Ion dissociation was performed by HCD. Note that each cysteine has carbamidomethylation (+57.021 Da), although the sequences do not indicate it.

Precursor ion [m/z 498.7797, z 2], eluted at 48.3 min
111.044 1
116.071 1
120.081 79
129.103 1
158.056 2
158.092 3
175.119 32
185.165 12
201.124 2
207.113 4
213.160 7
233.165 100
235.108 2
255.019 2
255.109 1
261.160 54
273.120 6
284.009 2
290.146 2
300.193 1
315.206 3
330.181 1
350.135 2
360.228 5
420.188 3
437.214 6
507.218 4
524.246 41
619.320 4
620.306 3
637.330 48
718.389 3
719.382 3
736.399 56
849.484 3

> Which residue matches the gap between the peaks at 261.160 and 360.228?
Spacing 99.068 -> valine (V), residue mass 99.068.

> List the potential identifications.
  FLVLSFDR | very strong, 99%

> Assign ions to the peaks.
120.081	immonium F
158.092	y1-NH3
175.119	y1
185.165	int(LV-CO)
201.124	int(LS)
207.113	int(SF-CO)
213.160	int(LV)
233.165	a2
235.108	int(SF)
261.160	b2
273.120	y2-NH3
290.146	y2
300.193	int(VLS)
350.135	int(SFD)
360.228	b3
420.188	y3-NH3
437.214	y3
507.218	y4-NH3
524.246	y4
619.320	y5-H2O
620.306	y5-NH3
637.330	y5
718.389	y6-H2O
736.399	y6
849.484	y7

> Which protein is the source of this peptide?
Synaptotagmin-11 (SYT11, Q9BT88), residues 244 to 251.

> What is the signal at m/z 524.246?
For m/z 524.246, the assignment is y4: the last 4 residues (SFDR), charge 1+.